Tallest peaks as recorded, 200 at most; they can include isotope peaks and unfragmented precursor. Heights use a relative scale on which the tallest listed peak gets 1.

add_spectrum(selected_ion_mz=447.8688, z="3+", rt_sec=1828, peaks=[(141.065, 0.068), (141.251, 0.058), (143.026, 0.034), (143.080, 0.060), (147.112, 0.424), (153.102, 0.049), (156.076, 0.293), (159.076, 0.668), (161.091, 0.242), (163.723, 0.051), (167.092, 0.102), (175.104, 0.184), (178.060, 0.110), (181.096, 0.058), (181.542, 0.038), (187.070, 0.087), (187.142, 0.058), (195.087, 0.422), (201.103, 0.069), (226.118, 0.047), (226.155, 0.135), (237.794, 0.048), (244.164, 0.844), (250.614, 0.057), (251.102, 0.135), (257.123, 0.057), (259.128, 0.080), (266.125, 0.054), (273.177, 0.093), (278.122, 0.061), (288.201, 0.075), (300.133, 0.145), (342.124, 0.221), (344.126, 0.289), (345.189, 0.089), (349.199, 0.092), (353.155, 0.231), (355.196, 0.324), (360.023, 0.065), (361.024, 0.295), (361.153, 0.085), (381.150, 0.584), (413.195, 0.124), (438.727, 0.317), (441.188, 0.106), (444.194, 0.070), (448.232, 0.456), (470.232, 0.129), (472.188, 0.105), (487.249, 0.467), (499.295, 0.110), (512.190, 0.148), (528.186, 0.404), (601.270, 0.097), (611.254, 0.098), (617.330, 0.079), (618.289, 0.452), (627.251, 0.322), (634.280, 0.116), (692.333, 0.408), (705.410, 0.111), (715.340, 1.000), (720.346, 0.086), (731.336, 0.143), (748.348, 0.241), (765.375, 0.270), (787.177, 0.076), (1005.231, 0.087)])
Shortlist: {"DAGHM[+15.9949]VPMDQPK": 0.95}
PTMs: oxidation on M5 | Formula: C55H88N16O19S2 | Calculated monoisotopic mass: 1340.5853 Da | Share of listed intensity explained: 54% | Neutral mass: 1340.585 Da | Residues the ladder does not order: D1-A2, G3-H4, D9-Q10
Matched peaks:
y1	147.11
a2	159.08
internal GH-CO	167.09
b2	187.07
internal GH	195.09
internal QP	226.12
y2-H2O	226.16
y2	244.16
internal AGH	266.13
internal GHM[+15.9949]	342.12
internal PMD	344.13
a4	353.16
y3-NH3	355.20
b4	381.15
internal GHM[+15.9949]V	441.19
y4	487.25
b5	528.19
y5	618.29
b6	627.25
y6	715.34

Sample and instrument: The sample is from Arabidopsis thaliana. The digesting enzyme was trypsin.